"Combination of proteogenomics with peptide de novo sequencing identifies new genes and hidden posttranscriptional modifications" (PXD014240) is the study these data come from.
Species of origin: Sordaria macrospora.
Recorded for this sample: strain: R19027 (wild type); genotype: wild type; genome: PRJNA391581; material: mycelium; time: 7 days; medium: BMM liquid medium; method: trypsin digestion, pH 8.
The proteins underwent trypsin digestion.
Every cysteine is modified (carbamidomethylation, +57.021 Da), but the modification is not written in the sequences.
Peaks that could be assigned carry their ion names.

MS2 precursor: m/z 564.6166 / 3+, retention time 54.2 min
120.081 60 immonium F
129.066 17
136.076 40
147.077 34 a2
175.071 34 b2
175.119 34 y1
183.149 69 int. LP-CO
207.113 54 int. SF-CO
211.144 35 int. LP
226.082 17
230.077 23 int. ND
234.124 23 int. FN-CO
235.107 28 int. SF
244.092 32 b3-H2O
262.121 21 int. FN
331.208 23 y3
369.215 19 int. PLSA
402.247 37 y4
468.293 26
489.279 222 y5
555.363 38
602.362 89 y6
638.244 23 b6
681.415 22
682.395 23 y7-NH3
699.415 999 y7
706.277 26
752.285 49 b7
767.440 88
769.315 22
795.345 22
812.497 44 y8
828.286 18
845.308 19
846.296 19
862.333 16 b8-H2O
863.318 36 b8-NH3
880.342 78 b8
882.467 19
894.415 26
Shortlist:
* SSSFNDNQLPLSAVGR | near certain, 99%
Elemental formula: C71H114N22O26
Theoretical neutral mass: 1690.8275 Da
Intensity explained: 83%
Backbone bonds with an ion: 10 of 15
Protein's organism: Sordaria macrospora
Order not shown by the fragments: S3-D6, V14-G15